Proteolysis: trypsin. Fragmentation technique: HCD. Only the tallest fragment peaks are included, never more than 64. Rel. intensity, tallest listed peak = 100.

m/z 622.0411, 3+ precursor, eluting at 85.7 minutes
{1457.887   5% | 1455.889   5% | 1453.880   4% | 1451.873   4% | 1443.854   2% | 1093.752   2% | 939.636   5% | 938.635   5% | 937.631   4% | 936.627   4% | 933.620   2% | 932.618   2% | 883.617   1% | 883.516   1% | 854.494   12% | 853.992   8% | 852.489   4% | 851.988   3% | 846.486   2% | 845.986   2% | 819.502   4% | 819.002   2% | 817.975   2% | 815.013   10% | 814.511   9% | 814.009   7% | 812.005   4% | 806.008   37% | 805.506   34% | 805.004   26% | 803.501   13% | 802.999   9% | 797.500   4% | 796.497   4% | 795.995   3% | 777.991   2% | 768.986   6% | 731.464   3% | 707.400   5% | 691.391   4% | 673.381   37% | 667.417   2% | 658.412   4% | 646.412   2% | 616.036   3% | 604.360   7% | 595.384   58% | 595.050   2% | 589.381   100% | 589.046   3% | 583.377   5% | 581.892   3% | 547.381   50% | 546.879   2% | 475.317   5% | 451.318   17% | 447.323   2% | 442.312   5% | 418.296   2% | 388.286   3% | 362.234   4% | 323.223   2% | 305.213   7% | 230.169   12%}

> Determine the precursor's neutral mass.
Neutral mass: 1863.101 Da; formula: (m/z − 1.00728) × 3.

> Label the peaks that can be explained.
305.213 [cleaved tag], 362.234 [b1], 442.312 [y2 2+], 447.323 [a2], 451.318 [y1], 475.317 [b2], 547.381 [y4 2+], 581.892 [y5-H3PO4 2+], 589.381 [p-H3PO4 3+], 604.360 [b3], 616.036 [p-H2O 3+], 646.412 [y6-H3PO4 2+], 658.412 [b7-H3PO4 2+], 673.381 [b4-H3PO4], 707.400 [b7 2+], 883.516 [b6-H3PO4], 883.617 [y2], 1093.752 [y4]

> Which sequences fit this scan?
[TMTpro]-GLES[Phospho]PLK[TMTpro]K[TMTpro]
Certainty: 99%